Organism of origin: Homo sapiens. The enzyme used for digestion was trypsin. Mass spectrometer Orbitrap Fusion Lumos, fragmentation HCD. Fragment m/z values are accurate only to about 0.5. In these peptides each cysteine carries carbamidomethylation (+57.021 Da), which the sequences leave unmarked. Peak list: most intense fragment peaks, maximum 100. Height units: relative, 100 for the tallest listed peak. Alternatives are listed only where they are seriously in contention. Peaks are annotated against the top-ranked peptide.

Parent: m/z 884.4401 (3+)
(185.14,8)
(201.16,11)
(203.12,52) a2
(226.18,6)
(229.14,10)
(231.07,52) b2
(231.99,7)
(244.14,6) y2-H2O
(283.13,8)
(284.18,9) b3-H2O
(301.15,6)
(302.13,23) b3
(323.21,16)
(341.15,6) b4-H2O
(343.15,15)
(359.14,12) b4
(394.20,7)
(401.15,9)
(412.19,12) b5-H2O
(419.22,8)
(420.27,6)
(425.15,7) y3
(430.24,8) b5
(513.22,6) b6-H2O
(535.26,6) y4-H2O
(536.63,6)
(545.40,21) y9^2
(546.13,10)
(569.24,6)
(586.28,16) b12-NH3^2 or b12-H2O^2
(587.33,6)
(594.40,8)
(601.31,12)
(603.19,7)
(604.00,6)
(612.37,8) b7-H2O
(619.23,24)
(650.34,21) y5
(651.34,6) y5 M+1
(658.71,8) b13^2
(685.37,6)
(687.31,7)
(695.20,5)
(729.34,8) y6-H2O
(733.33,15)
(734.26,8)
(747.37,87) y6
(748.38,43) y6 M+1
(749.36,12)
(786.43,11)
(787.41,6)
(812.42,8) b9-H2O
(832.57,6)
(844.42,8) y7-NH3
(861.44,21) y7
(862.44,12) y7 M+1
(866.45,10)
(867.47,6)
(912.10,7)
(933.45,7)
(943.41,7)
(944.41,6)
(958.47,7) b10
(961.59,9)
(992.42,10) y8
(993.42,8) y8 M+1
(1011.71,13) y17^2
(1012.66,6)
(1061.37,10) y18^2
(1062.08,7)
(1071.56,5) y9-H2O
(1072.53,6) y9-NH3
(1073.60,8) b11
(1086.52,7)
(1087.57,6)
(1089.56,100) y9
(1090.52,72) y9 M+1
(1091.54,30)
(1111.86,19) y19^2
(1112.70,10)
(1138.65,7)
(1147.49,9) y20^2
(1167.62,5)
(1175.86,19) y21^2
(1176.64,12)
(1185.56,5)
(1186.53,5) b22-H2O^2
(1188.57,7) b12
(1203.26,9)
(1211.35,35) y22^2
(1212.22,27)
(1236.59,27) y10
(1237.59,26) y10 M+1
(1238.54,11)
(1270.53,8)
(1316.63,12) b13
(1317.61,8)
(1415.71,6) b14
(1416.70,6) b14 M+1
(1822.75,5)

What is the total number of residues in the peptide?
It contains 24 residues.

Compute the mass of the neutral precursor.
2650.298 Da, the result of (m/z minus 1.00728) times 3.

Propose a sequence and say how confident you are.
TEAGATVTVKDDQVFPMNPPKYDK (firm, 99%)